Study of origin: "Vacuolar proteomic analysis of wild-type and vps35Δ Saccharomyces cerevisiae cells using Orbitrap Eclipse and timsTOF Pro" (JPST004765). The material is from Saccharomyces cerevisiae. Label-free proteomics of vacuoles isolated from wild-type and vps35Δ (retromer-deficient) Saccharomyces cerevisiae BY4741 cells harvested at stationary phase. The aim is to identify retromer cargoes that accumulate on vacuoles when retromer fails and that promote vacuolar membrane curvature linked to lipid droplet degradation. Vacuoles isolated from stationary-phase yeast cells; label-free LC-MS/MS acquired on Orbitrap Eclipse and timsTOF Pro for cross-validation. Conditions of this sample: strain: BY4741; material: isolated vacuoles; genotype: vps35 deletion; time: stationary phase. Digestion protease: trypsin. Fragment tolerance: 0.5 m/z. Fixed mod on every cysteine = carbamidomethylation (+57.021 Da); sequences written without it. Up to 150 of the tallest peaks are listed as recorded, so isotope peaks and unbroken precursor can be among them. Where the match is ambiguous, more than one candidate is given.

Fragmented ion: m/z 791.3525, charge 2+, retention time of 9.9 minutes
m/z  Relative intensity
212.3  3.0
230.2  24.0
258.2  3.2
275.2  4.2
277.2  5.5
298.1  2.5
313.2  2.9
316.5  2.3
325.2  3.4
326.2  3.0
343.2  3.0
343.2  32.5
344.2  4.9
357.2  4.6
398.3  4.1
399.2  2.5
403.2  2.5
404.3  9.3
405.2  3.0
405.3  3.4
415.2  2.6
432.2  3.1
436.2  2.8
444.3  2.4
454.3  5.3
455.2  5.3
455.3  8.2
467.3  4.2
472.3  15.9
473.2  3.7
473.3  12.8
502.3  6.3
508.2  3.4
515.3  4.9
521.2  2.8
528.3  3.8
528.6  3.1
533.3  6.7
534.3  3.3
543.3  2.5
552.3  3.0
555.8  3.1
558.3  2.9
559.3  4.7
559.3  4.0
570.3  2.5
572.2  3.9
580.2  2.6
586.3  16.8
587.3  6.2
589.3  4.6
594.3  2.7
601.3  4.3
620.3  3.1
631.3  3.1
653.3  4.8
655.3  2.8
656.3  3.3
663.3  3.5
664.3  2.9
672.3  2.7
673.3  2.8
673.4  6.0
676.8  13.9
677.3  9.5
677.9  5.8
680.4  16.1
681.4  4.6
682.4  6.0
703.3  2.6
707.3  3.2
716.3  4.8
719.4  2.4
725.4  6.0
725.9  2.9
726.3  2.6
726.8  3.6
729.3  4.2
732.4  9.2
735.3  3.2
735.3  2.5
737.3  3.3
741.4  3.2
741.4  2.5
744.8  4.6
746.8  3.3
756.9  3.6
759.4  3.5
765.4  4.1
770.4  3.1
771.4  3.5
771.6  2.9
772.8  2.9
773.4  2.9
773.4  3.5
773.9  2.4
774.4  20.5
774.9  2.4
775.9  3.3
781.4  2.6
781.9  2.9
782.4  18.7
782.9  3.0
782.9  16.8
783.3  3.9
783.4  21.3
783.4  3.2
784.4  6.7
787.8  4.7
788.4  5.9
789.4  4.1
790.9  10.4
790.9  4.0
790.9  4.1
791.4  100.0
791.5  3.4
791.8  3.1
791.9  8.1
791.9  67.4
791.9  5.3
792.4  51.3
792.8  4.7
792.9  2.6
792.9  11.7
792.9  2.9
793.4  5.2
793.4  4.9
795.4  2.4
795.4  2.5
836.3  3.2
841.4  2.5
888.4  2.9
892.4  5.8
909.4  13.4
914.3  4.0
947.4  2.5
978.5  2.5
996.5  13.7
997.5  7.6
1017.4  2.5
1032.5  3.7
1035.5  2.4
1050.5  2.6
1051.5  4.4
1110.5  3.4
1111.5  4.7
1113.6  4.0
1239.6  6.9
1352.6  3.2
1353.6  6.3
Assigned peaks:
mz,ion
275.2,y2
404.3,y3
533.3,y4
680.4,y5
909.4,y7
996.5,y8
1110.5,y9
1239.6,y10
1352.6,y11
676.8,y11++
230.2,b2
343.2,b3
472.3,b4
586.3,b5
673.4,b6
788.4,b7
258.2,y2-NH3
515.3,y4-H2O
663.3,y5-NH3
892.4,y7-NH3
978.5,y8-H2O
325.2,b3-H2O
454.3,b4-H2O
455.3,b4-NH3
655.3,b6-H2O
656.3,b6-NH3
770.4,b7-H2O
771.4,b7-NH3
1032.5,b9-NH3
444.3,a4
558.3,a5
782.4,precursor-H2O++
405.2,y3 13C
473.2,b4 13C
587.3,b5 13C
681.4,y5 13C
997.5,y8 13C
Peptide: TQLENSDNFEEQK
ID confidence: firm, 99%
Modified residues: none
Theoretical neutral mass: 1580.6954 Da
Mass error: -3.2 ppm
Matched intensity: 30%
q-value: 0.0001
Protein match: Rho-type GTPase-activating protein 1 (RGA1, P39083)
Taxon: Saccharomyces cerevisiae
Precursor neutral mass: 1580.690 Da